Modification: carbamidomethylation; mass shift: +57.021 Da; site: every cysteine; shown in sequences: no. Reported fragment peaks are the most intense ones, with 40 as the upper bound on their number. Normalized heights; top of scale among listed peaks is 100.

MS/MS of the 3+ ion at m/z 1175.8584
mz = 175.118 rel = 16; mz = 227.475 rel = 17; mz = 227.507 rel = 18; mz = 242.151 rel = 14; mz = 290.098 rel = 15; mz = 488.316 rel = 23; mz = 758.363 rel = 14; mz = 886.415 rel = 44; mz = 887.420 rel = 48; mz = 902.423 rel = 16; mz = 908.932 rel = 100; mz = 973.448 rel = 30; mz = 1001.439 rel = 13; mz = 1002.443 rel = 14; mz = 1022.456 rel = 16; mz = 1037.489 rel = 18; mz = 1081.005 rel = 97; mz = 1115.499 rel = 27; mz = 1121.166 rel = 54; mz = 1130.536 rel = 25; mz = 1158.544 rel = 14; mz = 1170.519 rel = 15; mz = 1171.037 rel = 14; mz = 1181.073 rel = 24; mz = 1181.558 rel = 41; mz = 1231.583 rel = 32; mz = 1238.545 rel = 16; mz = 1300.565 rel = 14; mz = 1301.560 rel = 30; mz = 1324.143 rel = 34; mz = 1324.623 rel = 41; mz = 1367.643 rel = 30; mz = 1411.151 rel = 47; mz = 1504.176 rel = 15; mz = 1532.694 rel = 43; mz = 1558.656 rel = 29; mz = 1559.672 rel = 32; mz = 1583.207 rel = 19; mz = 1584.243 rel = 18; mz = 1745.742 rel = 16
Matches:
1. SDSATGGESSGQTTVSQEPSGCSNQRPTEDLTVR 0.90
Monoisotopic mass: 3524.5557 Da
Precursor error: -0.7 ppm
From protein: UBX domain-containing protein 4 (UBXN4, Q3ZBU9)
Position in protein: 165-198
Organism: Bos taurus
Residues whose order the peaks leave open: S1-S3, G7-E8, G11-Q12, P19-D30, L31-V33
Assigned peaks:
mz = 175.118 rel = 16 id = y1; mz = 227.475 rel = 17 id = none; mz = 227.507 rel = 18 id = none; mz = 242.151 rel = 14 id = none; mz = 290.098 rel = 15 id = b3; mz = 488.316 rel = 23 id = y4; mz = 758.363 rel = 14 id = none; mz = 886.415 rel = 44 id = none; mz = 887.420 rel = 48 id = none; mz = 902.423 rel = 16 id = none; mz = 908.932 rel = 100 id = y16^2; mz = 973.448 rel = 30 id = y17^2; mz = 1001.439 rel = 13 id = none; mz = 1002.443 rel = 14 id = none; mz = 1022.456 rel = 16 id = none; mz = 1037.489 rel = 18 id = y18^2; mz = 1081.005 rel = 97 id = y19^2; mz = 1115.499 rel = 27 id = none; mz = 1121.166 rel = 54 id = none; mz = 1130.536 rel = 25 id = y20^2; mz = 1158.544 rel = 14 id = none; mz = 1170.519 rel = 15 id = none; mz = 1171.037 rel = 14 id = none; mz = 1181.073 rel = 24 id = y21^2; mz = 1181.558 rel = 41 id = none; mz = 1231.583 rel = 32 id = y22^2; mz = 1238.545 rel = 16 id = none; mz = 1300.565 rel = 14 id = none; mz = 1301.560 rel = 30 id = none; mz = 1324.143 rel = 34 id = y24^2; mz = 1324.623 rel = 41 id = none; mz = 1367.643 rel = 30 id = y25^2; mz = 1411.151 rel = 47 id = y26^2; mz = 1504.176 rel = 15 id = y28^2; mz = 1532.694 rel = 43 id = y29^2; mz = 1558.656 rel = 29 id = none; mz = 1559.672 rel = 32 id = none; mz = 1583.207 rel = 19 id = y30^2; mz = 1584.243 rel = 18 id = none; mz = 1745.742 rel = 16 id = none

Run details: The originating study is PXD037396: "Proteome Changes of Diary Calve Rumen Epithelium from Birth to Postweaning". The sample was obtained from Bos taurus. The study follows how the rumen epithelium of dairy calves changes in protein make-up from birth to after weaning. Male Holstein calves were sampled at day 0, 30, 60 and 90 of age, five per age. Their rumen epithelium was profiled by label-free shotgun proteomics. The sample: strain: Holstein; material: rumen epithelium. Proteins were subjected to digestion with trypsin. Instrument = Q Exactive HF; fragmentation = HCD.